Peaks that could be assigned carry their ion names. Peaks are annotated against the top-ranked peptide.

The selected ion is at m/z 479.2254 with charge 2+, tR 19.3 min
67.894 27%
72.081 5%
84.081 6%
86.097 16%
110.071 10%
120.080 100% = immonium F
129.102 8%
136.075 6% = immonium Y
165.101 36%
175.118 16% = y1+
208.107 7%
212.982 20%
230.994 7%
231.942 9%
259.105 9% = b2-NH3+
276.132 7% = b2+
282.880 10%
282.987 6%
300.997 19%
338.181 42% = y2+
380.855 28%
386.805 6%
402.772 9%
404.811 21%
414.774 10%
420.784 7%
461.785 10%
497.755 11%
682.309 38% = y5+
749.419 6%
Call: FQTQDYR, 80%; something unlisted, 20%

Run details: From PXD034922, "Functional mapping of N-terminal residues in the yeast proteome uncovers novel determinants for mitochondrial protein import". This sample is of Saccharomyces cerevisiae origin. Experimental condition: strain: BY4741; material: cells; genotype: NAT3-protein A tagged; treatment: bait Nat3p (NatB); extract: IgG affinity purification of translating ribosomes (sel-TRAP). Proteins were digested with trypsin. MS/MS on Q Exactive, fragmentation by HCD.